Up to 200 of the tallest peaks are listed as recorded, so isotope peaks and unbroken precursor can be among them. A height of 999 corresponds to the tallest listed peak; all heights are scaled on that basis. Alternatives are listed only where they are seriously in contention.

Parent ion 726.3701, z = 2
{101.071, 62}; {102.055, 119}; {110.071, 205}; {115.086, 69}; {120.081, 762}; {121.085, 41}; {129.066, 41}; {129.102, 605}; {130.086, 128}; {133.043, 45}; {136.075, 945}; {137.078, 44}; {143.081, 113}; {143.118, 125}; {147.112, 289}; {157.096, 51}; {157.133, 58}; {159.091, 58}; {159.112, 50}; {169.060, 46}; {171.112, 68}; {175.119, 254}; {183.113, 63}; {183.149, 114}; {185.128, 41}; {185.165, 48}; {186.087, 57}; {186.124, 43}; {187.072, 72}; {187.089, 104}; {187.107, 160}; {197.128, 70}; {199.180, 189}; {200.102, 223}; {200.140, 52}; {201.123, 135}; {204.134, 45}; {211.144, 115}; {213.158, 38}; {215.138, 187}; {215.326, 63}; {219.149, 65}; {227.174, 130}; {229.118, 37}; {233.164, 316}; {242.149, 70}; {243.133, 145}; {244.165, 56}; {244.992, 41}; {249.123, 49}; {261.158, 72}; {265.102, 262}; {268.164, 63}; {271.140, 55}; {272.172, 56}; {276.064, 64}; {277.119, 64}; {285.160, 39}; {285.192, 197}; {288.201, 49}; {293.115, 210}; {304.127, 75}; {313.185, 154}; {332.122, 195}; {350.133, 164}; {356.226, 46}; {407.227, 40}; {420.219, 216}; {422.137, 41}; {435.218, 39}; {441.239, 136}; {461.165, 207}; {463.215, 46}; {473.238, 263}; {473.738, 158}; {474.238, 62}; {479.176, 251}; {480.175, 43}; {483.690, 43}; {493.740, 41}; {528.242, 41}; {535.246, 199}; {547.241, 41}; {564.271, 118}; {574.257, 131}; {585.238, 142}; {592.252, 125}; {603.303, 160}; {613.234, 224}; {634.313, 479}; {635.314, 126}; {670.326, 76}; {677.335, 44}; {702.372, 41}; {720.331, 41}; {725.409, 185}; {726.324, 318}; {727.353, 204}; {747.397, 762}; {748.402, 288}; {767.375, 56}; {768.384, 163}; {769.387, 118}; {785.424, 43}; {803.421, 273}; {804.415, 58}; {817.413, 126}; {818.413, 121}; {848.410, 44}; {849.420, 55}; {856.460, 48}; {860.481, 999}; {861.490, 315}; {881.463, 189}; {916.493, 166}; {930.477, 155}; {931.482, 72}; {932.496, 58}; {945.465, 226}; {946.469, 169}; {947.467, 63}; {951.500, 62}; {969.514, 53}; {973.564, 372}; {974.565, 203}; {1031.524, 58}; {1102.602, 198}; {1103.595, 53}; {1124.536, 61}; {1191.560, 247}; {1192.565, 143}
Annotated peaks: y1 +R at 175.119 | y4 +TSG at 420.219 | y5 +D at 535.246 | y6 +V at 634.313 | y7 +I at 747.397 | y8 +I at 860.481 | y9 +I at 973.564 | y10 +E at 1102.602 | b2 +EG at 187.072 | b3 +Y at 350.133 | b4 +E at 479.176 | b2-H2O at 169.060 | b3-H2O at 332.122 | b4-H2O at 461.165 | a1 at 102.055 | internal GYEI at 463.215 | imm. Y at 136.075 | imm. Y+i at 137.078 | b4+i at 480.175 | y6+i at 635.314 | y7+i at 748.402 | y8+i at 861.490 | y9+i at 974.565
Proposed peptides:
  EGYEIIIVDTSGR, very high, 99%
PTMs: none | Molecular formula: C63H102N16O23 | Mass error: -3.3 ppm | Bonds covered: 9 of 12 | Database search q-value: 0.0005 | Species: Nasonia vitripennis

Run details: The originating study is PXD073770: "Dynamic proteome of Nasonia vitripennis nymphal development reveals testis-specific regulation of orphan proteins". Source organism: Nasonia vitripennis. Protease: trypsin. Acquisition was done on Q Exactive HF.